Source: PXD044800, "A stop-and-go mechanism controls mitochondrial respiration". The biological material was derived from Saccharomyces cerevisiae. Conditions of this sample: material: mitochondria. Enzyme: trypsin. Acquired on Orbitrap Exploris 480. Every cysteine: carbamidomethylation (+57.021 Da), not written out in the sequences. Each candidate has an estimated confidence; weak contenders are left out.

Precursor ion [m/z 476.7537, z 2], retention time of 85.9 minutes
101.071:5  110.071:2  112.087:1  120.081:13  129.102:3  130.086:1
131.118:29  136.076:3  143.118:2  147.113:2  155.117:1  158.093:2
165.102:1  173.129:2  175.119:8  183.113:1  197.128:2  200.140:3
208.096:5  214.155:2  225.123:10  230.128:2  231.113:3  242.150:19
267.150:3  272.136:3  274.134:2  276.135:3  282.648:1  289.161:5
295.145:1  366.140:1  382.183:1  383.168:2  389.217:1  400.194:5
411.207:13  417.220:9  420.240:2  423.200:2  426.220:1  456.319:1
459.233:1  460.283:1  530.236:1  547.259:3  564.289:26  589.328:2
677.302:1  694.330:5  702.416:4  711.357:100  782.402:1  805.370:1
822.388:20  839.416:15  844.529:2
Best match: LQFFQNR, probability 0.99
Modified residues: none | Precursor mass error: +0.2 ppm | Intensity explained: 73% | Bond coverage: 6 of 6 | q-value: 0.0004 | Measured neutral mass: 951.493 Da | Order taken from the database: none
Interpreted peaks: 101.071 (immonium Q) | 112.087 (immonium R-NH3) | 120.081 (immonium F) | 158.093 (y1-NH3) | 175.119 (y1) | 214.155 (a2) | 225.123 (b2-NH3) | 242.150 (b2) | 267.150 (int(FF-CO)) | 272.136 (y2-NH3) | 274.134 (y4-NH3(2+)) | 276.135 (int(QF)) | 282.648 (y4(2+)) | 289.161 (y2) | 295.145 (int(FF)) | 389.217 (b3) | 400.194 (y3-NH3) | 417.220 (y3) | 423.200 (int(QFF)) | 547.259 (y4-NH3) | 564.289 (y4) | 694.330 (y5-NH3) | 711.357 (y5) | 822.388 (y6-NH3) | 839.416 (y6)